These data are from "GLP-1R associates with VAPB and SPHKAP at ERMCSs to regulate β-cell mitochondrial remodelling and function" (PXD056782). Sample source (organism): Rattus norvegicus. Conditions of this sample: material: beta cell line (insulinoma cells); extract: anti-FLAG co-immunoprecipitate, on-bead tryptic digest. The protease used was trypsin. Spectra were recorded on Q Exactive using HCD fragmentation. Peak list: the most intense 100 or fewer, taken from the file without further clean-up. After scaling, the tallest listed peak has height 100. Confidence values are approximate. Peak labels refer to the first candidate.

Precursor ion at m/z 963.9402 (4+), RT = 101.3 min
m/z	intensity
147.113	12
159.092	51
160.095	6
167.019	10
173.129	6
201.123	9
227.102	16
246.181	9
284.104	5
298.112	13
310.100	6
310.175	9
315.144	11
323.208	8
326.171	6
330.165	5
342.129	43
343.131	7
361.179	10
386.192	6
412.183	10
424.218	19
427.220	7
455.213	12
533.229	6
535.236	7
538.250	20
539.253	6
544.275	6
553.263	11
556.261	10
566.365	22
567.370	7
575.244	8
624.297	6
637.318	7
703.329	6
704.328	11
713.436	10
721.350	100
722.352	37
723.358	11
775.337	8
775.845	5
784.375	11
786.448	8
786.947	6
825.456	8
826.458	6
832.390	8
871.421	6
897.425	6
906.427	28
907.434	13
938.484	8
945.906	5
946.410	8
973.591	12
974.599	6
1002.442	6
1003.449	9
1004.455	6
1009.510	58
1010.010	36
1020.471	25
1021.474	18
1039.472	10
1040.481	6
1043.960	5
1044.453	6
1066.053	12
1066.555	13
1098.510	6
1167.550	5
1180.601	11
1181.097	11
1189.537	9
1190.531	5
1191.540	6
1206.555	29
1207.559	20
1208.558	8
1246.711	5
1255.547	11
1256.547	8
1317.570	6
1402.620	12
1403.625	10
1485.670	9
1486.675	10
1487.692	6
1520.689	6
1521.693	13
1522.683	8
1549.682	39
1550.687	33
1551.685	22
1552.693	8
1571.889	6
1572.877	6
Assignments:
147.113  y1
310.175  y2
424.218  y3
553.263  y4
624.297  y5
721.350  y6
361.179  y6++
906.427  y8
1020.471  y9
1206.555  y10
1520.689  y12
1039.472  b9
1255.547  b11
1402.620  b12
1549.682  b13
775.337  b13++
945.906  b16++
1002.442  b17++
703.329  y6-H2O
704.328  y6-NH3
832.390  y7-NH3
1003.449  y9-NH3
1189.537  y10-NH3
1317.570  y11-NH3
227.102  b2-NH3
326.171  b3-NH3
1043.960  b18-H2O++
1521.693  a13
173.129  SL-CO internal
201.123  SL internal
315.144  WQ internal
330.165  ITD internal
342.129  PED internal
412.183  PAEN internal
455.213  PEDI internal
556.261  PEDIT internal
575.244  PAENY internal
159.092  immonium W
160.095  immonium W M+1
343.131  PED internal M+1
722.352  y6 M+1
723.358  y6 M+2
775.845  b13++ M+1
907.434  y8 M+1
946.410  b16++ M+1
1004.455  y9-NH3 M+1
1021.474  y9 M+1
1040.481  b9 M+1
1044.453  b18-H2O++ M+1
1190.531  y10-NH3 M+1
1191.540  y10-NH3 M+2
1207.559  y10 M+1
1208.558  y10 M+2
1256.547  b11 M+1
1403.625  b12 M+1
1550.687  b13 M+1
1551.685  b13 M+2
1552.693  b13 M+3
Proposed peptide: DKVSLTC[+47.9847]MITDFFPEDITVEWQWNGQPAENYK
Estimated confidence: fair
Observed mass: 3851.732 Da